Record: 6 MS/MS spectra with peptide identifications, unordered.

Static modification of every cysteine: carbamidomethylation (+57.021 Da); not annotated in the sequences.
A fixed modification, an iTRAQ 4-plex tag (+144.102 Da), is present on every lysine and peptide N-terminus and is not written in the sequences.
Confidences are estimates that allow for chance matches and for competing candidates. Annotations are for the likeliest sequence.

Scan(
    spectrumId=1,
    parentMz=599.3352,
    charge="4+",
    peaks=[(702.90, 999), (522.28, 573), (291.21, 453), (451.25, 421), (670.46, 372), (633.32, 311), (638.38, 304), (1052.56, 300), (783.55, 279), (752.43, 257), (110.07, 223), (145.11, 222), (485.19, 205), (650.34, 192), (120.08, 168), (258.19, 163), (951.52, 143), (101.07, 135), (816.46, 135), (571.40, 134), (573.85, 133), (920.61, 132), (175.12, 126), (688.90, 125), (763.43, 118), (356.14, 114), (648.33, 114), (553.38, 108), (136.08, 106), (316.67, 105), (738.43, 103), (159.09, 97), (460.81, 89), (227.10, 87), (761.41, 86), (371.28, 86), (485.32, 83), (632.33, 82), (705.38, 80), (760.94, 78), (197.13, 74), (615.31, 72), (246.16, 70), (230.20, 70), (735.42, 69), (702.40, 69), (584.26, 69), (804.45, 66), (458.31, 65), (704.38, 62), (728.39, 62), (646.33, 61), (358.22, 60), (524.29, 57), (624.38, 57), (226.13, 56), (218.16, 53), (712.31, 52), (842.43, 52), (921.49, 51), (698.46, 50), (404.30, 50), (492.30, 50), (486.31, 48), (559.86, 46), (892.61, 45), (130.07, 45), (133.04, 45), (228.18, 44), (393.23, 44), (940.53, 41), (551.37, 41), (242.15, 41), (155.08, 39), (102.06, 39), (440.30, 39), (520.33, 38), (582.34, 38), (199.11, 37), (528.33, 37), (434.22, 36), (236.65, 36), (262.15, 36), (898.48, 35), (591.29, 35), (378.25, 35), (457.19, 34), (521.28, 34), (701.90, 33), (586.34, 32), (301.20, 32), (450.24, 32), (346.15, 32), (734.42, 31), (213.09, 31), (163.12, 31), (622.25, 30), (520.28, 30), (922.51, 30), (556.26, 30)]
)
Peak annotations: 101.07 is imm. Q; 102.06 is imm. E; 110.07 is imm. H; 133.04 is imm. C(cam); 145.11 is cleaved tag; 199.11 is int PE-CO; 226.13 is y2(2+); 227.10 is int PE; 230.20 is a1; 242.15 is int QI; 258.19 is b1; 291.21 is y1; 356.14 is int PEE; 371.28 is b2; 434.22 is y2-NH3; 440.30 is b3-H2O; 451.25 is y2; 458.31 is b3; 460.81 is b7(2+); 485.19 is int PEEE; 522.28 is y3; 553.38 is b4-H2O; 571.40 is b4; 573.85 is b9(2+); 584.26 is int PEEEV; 632.33 is y4-H2O; 633.32 is y4-NH3; 638.38 is b10(2+); 650.34 is y4; 670.46 is b5; 702.90 is b11(2+); 712.31 is int PEEEVQ; 752.43 is b12(2+); 763.43 is y5; 783.55 is b6; 816.46 is b13(2+); 892.61 is a7; 920.61 is b7; 1052.56 is b17(2+)
Best candidate: LLSLVIHPEEEVQIQACK
Confidence: almost certain, 99%
Precursor error: -4.8 ppm | Bonds covered: 16 of 17 | Protein match: Armadillo repeat-containing protein 12 (Armc12, Q80X86) | Neutral mass: 2393.312 Da | Order not fixed by the main ion series: P8-E9

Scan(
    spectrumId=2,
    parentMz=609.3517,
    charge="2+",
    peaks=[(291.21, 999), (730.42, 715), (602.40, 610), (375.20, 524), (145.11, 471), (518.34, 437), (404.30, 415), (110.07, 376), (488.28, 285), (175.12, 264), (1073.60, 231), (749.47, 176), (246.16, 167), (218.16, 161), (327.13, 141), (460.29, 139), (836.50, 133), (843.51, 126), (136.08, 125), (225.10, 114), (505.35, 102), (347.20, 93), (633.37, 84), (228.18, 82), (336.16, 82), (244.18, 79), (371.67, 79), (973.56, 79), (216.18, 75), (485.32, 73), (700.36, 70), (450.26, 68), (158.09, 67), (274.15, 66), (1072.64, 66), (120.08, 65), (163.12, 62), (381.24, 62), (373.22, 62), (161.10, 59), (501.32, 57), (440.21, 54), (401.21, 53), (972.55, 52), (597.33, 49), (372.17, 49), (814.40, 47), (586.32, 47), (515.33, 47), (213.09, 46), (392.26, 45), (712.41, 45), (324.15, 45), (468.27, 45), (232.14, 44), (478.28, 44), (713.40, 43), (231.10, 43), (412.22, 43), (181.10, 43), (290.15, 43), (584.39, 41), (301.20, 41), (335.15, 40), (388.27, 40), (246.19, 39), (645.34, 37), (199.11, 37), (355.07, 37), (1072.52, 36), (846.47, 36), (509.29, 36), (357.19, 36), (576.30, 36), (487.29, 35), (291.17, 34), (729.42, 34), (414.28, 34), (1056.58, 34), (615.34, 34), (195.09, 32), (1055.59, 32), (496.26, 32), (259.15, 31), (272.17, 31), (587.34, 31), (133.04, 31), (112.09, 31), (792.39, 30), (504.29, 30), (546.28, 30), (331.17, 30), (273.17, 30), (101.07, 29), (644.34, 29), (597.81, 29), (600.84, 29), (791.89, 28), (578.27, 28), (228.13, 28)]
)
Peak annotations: 145.11 is cleaved tag; 213.09 is int PD; 218.16 is a1; 228.13 is int NL; 246.16 is b1; 291.21 is y1; 327.13 is int PDN; 347.20 is a2; 357.19 is b2-H2O; 375.20 is b2; 404.30 is y2; 440.21 is int LPDN; 460.29 is a3; 488.28 is b3; 501.32 is y3-NH3; 518.34 is y3; 600.84 is precursor-NH3(2+); 633.37 is y4; 700.36 is b5; 712.41 is y5-H2O; 713.40 is y5-NH3; 730.42 is y5; 814.40 is b6; 843.51 is y6; 972.55 is y7
Best candidate: TELPDNLK
Confidence: almost certain, 99%
Precursor error: -1.5 ppm | Bonds covered: 7 of 7 | Neutral mass: 1216.689 Da | Order not fixed by the main ion series: none

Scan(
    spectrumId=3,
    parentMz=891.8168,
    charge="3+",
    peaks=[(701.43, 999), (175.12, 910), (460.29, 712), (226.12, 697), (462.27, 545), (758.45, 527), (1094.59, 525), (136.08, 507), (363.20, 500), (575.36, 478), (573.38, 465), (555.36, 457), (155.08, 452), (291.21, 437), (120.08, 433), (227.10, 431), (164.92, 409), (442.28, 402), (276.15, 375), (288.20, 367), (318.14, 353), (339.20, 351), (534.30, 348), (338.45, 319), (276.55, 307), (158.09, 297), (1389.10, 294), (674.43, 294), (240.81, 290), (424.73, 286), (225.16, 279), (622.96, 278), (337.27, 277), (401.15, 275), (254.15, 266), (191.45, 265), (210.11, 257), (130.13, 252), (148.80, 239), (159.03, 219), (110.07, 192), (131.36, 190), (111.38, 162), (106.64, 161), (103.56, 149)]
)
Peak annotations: 136.08 is imm. Y; 155.08 is int GP; 158.09 is y1-NH3; 175.12 is y1; 226.12 is int PGA; 227.10 is int PE; 339.20 is int PGAL; 363.20 is y3; 442.28 is b3-H2O; 460.29 is b3; 462.27 is y4; 555.36 is b4-H2O; 573.38 is b4; 575.36 is y5; 674.43 is y6; 701.43 is b5; 758.45 is b6; 1094.59 is y9
Best candidate: ITTIQGPEPGALQEYEQVLVSTR
Confidence: highly likely, 90%
Precursor error: +5.3 ppm | Bonds covered: 10 of 22 | Protein match: Ankyrin-1 (Ank1, Q02357) | Neutral mass: 2672.429 Da | Order not fixed by the main ion series: I1-T3, P7-E14, Y15-Q17, S21-T22

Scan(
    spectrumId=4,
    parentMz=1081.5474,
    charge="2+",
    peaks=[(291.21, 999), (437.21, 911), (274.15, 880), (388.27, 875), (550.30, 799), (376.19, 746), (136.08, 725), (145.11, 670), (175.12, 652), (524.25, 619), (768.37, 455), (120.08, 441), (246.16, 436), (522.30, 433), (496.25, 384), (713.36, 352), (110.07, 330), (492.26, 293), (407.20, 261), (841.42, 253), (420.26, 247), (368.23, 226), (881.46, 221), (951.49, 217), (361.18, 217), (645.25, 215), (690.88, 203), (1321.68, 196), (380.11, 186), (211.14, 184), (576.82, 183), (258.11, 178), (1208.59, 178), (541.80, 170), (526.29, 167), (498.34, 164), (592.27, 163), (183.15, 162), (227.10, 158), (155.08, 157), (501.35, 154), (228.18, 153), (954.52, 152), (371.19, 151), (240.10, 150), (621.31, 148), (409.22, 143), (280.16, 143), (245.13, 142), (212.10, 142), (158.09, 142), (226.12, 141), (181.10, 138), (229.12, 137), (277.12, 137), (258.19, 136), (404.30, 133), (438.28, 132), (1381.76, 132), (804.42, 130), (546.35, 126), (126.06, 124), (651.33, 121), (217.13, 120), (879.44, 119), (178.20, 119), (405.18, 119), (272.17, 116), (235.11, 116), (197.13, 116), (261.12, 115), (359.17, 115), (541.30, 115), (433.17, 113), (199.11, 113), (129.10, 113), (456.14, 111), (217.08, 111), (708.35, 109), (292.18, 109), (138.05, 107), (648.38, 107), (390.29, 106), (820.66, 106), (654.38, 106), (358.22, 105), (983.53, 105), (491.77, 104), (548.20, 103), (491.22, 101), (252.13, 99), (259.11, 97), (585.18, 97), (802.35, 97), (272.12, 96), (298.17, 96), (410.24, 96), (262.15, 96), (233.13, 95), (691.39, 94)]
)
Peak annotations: 120.08 is imm. F; 136.08 is imm. Y; 145.11 is cleaved tag; 158.09 is y1-NH3; 175.12 is y1; 245.13 is y2-NH3; 246.16 is a1; 262.15 is y2; 274.15 is b1; 359.17 is y3-NH3; 371.19 is int LQE; 376.19 is y3; 405.18 is int QEF; 409.22 is a2; 437.21 is b2; 491.22 is y4; 522.30 is a3; 550.30 is b3; 592.27 is y5; 713.36 is b4; 804.42 is y7; 841.42 is b5; 951.49 is y8; 1208.59 is y10; 1321.68 is y11
Best candidate: EYLYQLQEFLVTDNSR
Confidence: almost certain, 99%
Precursor error: -0.5 ppm | Bonds covered: 13 of 15 | Protein match: Serine/threonine-protein phosphatase 4 regulatory subunit 1 (Ppp4r1, Q8K2V1) | Neutral mass: 2161.080 Da | Order not fixed by the main ion series: Q7-E8, L10-V11

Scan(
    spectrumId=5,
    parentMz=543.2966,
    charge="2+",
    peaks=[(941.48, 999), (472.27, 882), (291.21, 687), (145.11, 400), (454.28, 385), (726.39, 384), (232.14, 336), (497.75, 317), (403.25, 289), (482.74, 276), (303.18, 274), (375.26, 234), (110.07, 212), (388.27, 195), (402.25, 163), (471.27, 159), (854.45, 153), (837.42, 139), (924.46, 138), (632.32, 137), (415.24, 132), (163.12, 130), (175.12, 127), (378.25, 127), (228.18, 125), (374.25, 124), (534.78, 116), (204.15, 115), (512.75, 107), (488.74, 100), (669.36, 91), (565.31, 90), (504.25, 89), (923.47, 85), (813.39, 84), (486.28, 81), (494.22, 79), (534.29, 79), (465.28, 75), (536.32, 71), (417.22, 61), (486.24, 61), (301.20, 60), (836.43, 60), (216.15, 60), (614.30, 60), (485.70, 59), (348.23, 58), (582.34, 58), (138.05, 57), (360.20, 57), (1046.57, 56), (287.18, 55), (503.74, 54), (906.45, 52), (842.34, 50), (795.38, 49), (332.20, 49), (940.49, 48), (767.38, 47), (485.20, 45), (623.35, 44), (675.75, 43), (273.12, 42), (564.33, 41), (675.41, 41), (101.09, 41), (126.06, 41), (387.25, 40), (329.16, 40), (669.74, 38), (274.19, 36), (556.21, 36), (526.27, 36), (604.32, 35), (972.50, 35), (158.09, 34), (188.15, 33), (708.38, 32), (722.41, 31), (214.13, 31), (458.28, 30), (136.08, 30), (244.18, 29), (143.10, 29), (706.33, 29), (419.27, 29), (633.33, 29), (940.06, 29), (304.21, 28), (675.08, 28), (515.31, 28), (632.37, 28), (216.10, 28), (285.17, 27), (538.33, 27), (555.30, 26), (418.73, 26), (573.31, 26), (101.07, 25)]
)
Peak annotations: 101.07 is imm. Q; 136.08 is imm. Y; 145.11 is cleaved tag; 204.15 is a1; 232.14 is b1; 273.12 is int QGS; 274.19 is y1-NH3; 291.21 is y1; 332.20 is a2; 360.20 is b2; 402.25 is y2-NH3; 417.22 is b3; 418.73 is y6-H2O(2+); 419.27 is y2; 486.24 is b4-H2O; 504.25 is b4; 534.29 is precursor-H2O(2+); 534.78 is precursor-NH3(2+); 564.33 is y3-H2O; 565.31 is y3-NH3; 582.34 is y3; 669.36 is y4; 708.38 is y5-H2O; 726.39 is y5; 767.38 is a6; 795.38 is b6; 836.43 is y6-H2O; 837.42 is y6-NH3; 854.45 is y6
Best candidate: SQGSYQK
Confidence: almost certain, 99%
Precursor error: +2.8 ppm | Bonds covered: 6 of 6 | Protein match: SH3 domain-binding protein 1 (Sh3bp1, A2A5V2) | Neutral mass: 1084.579 Da | Order not fixed by the main ion series: none

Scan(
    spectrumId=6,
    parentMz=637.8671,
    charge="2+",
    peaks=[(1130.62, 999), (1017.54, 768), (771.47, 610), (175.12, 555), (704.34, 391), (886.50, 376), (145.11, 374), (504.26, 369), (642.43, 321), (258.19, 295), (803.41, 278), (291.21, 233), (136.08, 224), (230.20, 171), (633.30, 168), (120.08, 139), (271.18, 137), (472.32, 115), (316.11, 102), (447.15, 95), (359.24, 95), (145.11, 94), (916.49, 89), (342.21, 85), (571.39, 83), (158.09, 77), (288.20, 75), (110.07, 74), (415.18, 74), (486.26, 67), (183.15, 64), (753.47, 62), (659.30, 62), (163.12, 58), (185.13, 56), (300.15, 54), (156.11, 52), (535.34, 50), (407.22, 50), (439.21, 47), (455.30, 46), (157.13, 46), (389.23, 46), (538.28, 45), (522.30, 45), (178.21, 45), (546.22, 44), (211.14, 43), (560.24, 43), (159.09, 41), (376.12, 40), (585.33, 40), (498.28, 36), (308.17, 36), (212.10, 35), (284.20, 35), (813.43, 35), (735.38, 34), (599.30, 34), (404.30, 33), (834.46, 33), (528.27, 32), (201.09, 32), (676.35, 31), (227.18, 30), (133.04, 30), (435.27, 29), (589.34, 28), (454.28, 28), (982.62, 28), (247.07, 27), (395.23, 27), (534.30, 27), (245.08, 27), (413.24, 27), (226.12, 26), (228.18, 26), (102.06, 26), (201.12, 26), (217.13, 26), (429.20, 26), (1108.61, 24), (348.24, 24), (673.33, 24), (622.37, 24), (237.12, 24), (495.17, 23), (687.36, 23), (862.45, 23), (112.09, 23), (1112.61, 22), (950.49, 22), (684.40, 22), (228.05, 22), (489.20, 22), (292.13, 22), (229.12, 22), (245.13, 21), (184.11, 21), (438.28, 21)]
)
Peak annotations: 102.06 is imm. E; 112.09 is imm. R-NH3; 145.11 is cleaved tag; 157.13 is int LA-CO; 158.09 is y1-NH3; 175.12 is y1; 185.13 is int LA; 201.09 is int EA; 230.20 is a1; 245.08 is int DE; 247.07 is int MD; 258.19 is b1; 271.18 is y2-NH3; 284.20 is int AVL; 288.20 is y2; 300.15 is int EAV; 316.11 is int DEA; 342.21 is y3-NH3; 359.24 is y3; 376.12 is int MDE; 389.23 is b2; 413.24 is int EAVL; 415.18 is int DEAV; 447.15 is int MDEA; 455.30 is y4-NH3; 472.32 is y4; 504.26 is b3; 571.39 is y5; 633.30 is b4; 642.43 is y6; 676.35 is a5; 704.34 is b5; 753.47 is y7-H2O; 771.47 is y7; 803.41 is b6; 886.50 is y8; 916.49 is b7; 1017.54 is y9
Best candidate: LMDEAVLALR
Confidence: almost certain, 99%
Precursor error: +0.8 ppm | Bonds covered: 9 of 9 | Protein match: Stalled ribosome sensor GCN1 (Gcn1, E9PVA8) | Neutral mass: 1273.720 Da | Order not fixed by the main ion series: none

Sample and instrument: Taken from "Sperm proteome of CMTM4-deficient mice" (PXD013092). Sample origin: Mus musculus. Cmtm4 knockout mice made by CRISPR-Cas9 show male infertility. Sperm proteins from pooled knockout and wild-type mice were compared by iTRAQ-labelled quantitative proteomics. Proteolytic enzyme: trypsin. The peptides were measured on Q Exactive.